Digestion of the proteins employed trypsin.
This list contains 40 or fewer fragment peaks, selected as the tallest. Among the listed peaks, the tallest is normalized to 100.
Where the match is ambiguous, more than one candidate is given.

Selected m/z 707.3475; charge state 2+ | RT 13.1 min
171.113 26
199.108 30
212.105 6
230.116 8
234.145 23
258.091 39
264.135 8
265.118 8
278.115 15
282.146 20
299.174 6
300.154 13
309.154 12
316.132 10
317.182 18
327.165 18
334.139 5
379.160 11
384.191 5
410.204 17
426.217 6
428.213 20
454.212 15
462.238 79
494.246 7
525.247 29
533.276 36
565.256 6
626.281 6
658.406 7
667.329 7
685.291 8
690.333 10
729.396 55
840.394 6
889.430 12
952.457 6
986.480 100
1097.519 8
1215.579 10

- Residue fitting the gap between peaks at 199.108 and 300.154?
  Gap of 101.046 observed, consistent with residue mass 101.048 for threonine (T).

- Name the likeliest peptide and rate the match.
    TPTQPC(cam)PVAPMSK (99%)

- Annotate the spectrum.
  171.11: a2, 199.11: b2, 212.11: internal-TQ-H2O, 230.12: internal-TQ, 234.15: y2, 258.09: internal-PC(cam), 282.15: b3-H2O, 300.15: b3, 309.15: internal-PTQ-H2O, 316.13: internal-PMS, 327.17: internal-PTQ, 410.20: b4-H2O, 428.21: b4, 454.21: internal-PC(cam)PV, 462.24: y4, 525.25: internal-PC(cam)PVA, 533.28: y5, 685.29: b6, 729.40: y7, 889.43: y8, 952.46: b9, 986.48: y9, 1097.52: y10-NH3, 1215.58: y11

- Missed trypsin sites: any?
  None.

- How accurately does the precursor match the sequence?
  The theoretical m/z is 707.3469, which gives an error of +0.9 ppm.

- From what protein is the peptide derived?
  IQ domain-containing protein N (IQCN, A0A8U0S9D6, Mustela putorius), residues 477 to 489.

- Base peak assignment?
  m/z 986.480 is labelled y9, which refers to the last 9 residues (PCPVAPMSK), charge 1+.